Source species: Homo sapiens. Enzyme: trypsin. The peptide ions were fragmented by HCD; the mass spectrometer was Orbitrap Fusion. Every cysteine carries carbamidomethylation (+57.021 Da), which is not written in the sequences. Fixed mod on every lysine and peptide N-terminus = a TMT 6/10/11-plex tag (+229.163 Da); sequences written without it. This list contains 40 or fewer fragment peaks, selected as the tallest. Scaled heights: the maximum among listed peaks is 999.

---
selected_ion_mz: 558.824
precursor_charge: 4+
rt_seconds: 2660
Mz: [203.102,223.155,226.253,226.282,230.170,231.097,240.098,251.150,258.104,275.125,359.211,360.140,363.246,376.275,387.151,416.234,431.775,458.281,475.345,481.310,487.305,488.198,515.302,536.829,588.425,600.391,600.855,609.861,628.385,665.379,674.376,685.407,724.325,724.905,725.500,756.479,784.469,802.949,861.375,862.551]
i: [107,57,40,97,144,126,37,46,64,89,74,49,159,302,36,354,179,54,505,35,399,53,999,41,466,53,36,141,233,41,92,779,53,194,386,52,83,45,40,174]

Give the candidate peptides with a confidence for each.
EGVIGVTEEQVHHIVK
Match probability: 0.99

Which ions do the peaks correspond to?
376.28: y1 | 475.35: y2 | 588.43: y3 | 363.25: y4^2 | 862.55: y5 | 431.78: y5^2 | 481.31: y6^2 | 609.86: y8^2 | 674.38: y9^2 | 724.91: y10^2 | 802.95: y12^2 | 359.21: b1 | 416.23: b2 | 515.30: b3 | 628.39: b4 | 685.41: b5 | 784.47: b6 | 536.83: y7-NH3^2 | 600.86: y8-H2O^2 | 665.38: y9-H2O^2 | 487.31: a3 | 600.39: a4 | 756.48: a6 | 203.10: internal-TE-CO | 223.16: internal-HI-CO | 231.10: internal-TE | 251.15: internal-HI | 275.13: internal-HH | 360.14: internal-TEE | 387.15: internal-EEQ | 488.20: internal-TEEQ | 230.17: whole tag

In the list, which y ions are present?
y1, y2, y3, y4, y5, y6, y8, y9, y10 and y12.

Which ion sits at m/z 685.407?
That's b5 at m/z 685.407, in other words the first 5 residues (EGVIG), charge 1+.

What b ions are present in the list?
b1, b2, b3, b4, b5 and b6.

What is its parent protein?
SUN domain-containing protein 2 (SUN2, Q9UH99), residues 518 to 533.